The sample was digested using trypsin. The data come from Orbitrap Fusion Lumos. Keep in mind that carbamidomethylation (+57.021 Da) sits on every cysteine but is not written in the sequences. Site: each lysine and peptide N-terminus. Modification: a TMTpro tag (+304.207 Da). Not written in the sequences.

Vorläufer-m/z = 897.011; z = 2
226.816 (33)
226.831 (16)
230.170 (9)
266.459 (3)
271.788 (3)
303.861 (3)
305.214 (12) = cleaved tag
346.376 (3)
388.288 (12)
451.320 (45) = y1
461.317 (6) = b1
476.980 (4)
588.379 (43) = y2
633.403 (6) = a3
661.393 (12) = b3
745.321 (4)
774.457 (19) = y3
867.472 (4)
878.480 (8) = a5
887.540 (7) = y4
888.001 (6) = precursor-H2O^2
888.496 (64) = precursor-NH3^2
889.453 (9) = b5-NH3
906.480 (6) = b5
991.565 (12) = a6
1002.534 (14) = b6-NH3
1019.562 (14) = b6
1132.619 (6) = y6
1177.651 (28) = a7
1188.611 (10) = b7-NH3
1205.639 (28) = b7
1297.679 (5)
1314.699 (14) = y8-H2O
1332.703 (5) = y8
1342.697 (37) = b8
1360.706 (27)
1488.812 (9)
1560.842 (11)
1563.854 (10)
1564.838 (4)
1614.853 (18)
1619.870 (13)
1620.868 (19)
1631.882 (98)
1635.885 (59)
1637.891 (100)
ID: RAENMLWHK
P(correct): 99%
Next best: nothing close
Modified residues: only the fixed ones; Elemental formula: C68[13C]14H131N19[15N]4O19S; Bonds covered: 6 of 8; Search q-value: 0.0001; Neutral mass: 1792.007 Da; Order not fixed by the main ion series: A2-E3, N4-M5